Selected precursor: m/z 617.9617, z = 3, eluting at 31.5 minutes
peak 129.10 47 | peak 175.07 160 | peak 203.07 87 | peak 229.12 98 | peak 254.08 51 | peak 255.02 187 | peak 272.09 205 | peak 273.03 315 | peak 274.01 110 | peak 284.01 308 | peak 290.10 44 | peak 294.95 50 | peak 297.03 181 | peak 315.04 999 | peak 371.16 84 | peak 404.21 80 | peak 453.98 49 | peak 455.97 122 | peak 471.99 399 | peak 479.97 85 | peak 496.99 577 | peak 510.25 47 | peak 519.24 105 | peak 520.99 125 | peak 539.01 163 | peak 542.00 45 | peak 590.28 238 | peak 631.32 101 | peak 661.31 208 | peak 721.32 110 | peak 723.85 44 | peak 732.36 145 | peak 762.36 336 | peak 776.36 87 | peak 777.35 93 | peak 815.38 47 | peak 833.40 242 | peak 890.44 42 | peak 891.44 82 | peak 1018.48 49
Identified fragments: 129.10 y(1)-H2O, 175.07 a(2), 203.07 b(2), 272.09 b(3)-H2O, 290.10 b(3), 371.16 b(4)-H2O, 404.21 y(3), 510.25 b(10)^2, 519.24 y(4), 590.28 y(5), 661.31 y(6), 721.32 b(7), 723.85 y(14)-NH3^2, 732.36 y(14)^2, 762.36 y(7), 815.38 y(8)-H2O, 833.40 y(8), 891.44 b(9), 1018.48 y(10)
Possible sequences: {"DSSVGKM(ox)IGQATAADQEK": "near certain, 99%"}
Chemical formula: C74H126N22O31S | Monoisotopic mass: 1850.8680 Da | Intensity explained: 36% | Backbone bonds with an ion: 12 of 17 | Order not shown by the fragments: D1-S2, G5-M7, Q16-K18

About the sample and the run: The sample material stems from Homo sapiens. Protein digestion was performed with trypsin. Fragmentation used: HCD.